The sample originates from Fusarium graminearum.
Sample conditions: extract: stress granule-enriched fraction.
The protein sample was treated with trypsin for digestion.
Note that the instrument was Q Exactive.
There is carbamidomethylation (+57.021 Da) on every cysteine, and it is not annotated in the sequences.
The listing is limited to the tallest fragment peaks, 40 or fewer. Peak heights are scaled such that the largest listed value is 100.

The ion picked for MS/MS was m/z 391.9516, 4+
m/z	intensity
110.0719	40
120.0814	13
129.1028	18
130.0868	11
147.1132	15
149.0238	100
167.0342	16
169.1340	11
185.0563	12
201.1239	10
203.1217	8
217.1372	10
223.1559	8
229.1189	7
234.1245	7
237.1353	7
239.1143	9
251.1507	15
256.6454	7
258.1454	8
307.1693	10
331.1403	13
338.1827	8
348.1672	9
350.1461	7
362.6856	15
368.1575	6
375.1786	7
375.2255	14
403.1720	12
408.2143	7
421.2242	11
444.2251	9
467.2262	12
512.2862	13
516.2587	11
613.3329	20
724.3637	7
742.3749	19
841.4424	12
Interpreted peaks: y1 147.1132 | y3 375.2255 | y4 512.2862 | y4^2+ 256.6454 | y5 613.3329 | y5^2+ 307.1693 | y6 742.3749 | y7 841.4424 | y7^2+ 421.2242 | y10^3+ 408.2143 | y1-H2O 129.1028 | y1-NH3 130.0868 | y2-H2O 258.1454 | y6-H2O 724.3637 | y6-H2O^2+ 362.6856 | THV internal 338.1827 | ETH-H2O internal 350.1461 | ETH internal 368.1575 | VETH internal 467.2262 | imm H 110.0719
Top candidate: DNLHLMVETHVEK
Conf.: 99%
Precursor error: +3.7 ppm
Cleavages seen: 7 of 12
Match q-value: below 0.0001
Order not fixed by the main ion series: D1-L3, H4-M6, V11-E12